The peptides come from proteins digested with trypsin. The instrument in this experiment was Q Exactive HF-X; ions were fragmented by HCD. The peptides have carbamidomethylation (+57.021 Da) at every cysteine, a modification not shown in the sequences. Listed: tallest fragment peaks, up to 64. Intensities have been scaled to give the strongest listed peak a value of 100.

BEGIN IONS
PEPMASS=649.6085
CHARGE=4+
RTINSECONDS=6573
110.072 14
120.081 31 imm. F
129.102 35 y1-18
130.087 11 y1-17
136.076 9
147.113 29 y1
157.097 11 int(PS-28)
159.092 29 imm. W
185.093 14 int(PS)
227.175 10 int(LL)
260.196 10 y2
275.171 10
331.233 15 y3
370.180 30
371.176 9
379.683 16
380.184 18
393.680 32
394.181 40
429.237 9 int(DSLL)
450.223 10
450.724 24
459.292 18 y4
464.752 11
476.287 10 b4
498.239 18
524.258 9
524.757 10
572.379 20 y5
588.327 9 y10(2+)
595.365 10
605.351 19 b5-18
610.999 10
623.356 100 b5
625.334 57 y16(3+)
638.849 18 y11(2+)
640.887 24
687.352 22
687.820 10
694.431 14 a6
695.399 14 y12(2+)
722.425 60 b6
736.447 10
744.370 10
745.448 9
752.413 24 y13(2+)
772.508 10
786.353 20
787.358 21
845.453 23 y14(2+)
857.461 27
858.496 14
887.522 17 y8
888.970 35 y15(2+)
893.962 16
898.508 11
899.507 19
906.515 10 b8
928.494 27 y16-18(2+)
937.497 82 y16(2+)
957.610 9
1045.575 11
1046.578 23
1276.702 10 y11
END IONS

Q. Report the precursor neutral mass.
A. 2594.405 Da, calculated as (m/z − 1.00728) × 4.

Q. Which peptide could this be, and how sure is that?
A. {"KLFSFVPSWNLTCKDSLLQALK": 0.99}

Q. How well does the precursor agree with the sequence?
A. Theory gives m/z 649.6055; the error is then +4.6 ppm.

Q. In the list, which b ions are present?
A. b4, b5, b6 and b8.

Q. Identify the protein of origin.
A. Apoptosis-associated speck-like protein containing a CARD (Pycard, Q9EPB4), residues 159 to 180.

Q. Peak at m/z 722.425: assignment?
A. Identity of m/z 722.425: b6 - the first 6 residues (KLFSFV), charge 1+.